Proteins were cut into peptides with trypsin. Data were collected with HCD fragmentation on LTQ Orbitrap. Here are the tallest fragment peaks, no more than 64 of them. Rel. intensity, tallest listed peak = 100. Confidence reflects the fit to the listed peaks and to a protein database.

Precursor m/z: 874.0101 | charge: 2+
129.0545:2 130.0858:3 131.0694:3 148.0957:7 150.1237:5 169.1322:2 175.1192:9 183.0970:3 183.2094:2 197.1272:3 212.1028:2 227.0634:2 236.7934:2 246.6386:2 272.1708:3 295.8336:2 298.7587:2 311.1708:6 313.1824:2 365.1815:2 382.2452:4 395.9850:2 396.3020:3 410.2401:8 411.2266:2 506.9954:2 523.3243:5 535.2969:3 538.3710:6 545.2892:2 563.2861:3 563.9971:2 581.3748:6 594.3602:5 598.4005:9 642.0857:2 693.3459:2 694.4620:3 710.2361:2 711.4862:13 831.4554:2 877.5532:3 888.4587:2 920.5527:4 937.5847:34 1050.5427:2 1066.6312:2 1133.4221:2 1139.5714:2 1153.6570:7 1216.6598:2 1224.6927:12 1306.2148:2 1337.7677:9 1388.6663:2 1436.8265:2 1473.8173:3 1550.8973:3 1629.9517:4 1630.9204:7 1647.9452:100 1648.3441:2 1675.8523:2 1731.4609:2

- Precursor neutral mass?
  Using (m/z − 1.00728) × 2, the mass is 1746.006 Da.

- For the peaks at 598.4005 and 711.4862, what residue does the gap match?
  The two peaks differ by 113.0857; this matches leucine or isoleucine (L/I), residue mass 113.0841.

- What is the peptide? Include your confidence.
  (me2)-APNVLASEPEIPK(me2)GIR (90%)

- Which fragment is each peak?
  169.1322 a2
175.1192 y1
197.1272 b2
212.1028 int PN
311.1708 b3
382.2452 a4
410.2401 b4
523.3243 b5
581.3748 y5-17
594.3602 b6
598.4005 y5
694.4620 y6-17
711.4862 y6
920.5527 y8-17
937.5847 y8
1066.6312 y9
1153.6570 y10
1224.6927 y11
1337.7677 y12
1436.8265 y13
1550.8973 y14
1629.9517 y15-18
1630.9204 y15-17
1647.9452 y15

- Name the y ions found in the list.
  y1, y5, y6, y8, y9, y10, y11, y12, y13, y14 and y15.

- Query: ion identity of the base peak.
  The ion y15 accounts for m/z 1647.9452: the last 15 residues (PNVLASEPEIPKGIR), charge 1+.